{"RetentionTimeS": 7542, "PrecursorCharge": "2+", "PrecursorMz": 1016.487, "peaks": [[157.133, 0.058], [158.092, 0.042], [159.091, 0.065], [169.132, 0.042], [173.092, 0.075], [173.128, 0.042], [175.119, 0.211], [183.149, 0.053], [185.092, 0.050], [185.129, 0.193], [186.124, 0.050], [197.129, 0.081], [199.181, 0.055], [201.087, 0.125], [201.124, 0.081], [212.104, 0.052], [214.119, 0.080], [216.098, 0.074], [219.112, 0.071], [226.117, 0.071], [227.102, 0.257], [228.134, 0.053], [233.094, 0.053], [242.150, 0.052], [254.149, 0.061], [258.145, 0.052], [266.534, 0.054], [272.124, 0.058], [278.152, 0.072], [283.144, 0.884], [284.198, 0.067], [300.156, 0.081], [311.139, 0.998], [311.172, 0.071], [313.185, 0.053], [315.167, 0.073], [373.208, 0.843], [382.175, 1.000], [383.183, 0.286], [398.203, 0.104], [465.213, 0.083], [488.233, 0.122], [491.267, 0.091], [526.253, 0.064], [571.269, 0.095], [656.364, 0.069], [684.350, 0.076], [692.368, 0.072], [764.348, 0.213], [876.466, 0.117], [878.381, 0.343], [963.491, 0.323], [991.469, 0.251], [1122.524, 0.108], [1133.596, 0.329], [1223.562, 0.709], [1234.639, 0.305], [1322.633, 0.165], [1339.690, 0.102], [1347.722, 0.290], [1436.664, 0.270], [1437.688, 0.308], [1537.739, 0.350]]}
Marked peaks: 373.208 -> y3 +PEK | 488.233 -> y4 +D | 764.348 -> y6 +FE | 878.381 -> y7 +N | 991.469 -> y8 +I | 1122.524 -> y9 +M | 1223.562 -> y10 +T | 1322.633 -> y11 +V | 1436.664 -> y12 +N | 1537.739 -> y13 +T | 311.139 -> b2 +YF | 382.175 -> b3 +A | 258.145 -> y2-H2O | 283.144 -> a2 | 173.128 -> internal-VT-CO | 186.124 -> internal-NV-CO | 201.124 -> internal-VT | 214.119 -> internal-NV | 216.098 -> internal-TN | 219.112 -> internal-FA | 227.102 -> internal-PE | 228.134 -> internal-IN | 233.094 -> internal-TM | 315.167 -> internal-TNV
First choice: YFALTNVTMINFEDPEK - almost certain
Modified residues: none
Monoisotopic mass: 2030.9659 Da
Intensity explained: 62%
Bonds covered: 12 of 16
From protein: Transcription termination factor Rho (rho, Q5LLM8)
Location: 115-131
Neutral mass: 2030.959 Da
Order taken from the database: Y1-F2, F12-E13, P15-K17
Apparently also in the isolation window: LAAEEGILTGISGGASLAAAMK, charge 2, m/z 1016.04; its peaks: 185.129 -> b2 | 278.152 -> y2 | 491.267 -> y5 | 571.269 -> b6 | 876.466 -> y10 | 963.491 -> y11 | 1133.596 -> y13 | 1234.639 -> y14 | 1347.722 -> y15

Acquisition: Organisms in this study: Alteromonas macleodii and Ruegeria pomeroyi DSS-3. Recorded for this sample: strain: DSS-3; material: cells; medium: acetate. The protease here was trypsin. Tandem mass spectra were obtained on Orbitrap Fusion.